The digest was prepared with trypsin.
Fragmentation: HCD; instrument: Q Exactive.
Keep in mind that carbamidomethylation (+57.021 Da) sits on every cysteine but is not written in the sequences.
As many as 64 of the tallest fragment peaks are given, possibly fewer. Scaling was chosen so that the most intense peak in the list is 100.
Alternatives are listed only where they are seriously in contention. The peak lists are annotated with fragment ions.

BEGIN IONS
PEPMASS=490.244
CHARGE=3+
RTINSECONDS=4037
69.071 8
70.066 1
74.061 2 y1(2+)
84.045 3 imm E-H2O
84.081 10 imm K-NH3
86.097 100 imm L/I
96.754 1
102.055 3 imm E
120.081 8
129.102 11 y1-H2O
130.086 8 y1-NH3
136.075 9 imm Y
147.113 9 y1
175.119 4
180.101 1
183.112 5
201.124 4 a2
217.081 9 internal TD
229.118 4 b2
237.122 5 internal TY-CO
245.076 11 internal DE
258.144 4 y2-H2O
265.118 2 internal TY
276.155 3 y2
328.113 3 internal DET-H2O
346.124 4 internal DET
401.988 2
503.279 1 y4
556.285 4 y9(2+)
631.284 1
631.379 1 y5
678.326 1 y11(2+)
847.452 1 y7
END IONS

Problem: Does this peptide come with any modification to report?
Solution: No reportable modification.

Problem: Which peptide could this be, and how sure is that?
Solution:
1) IDETYTDKNIEK (confidence 99%)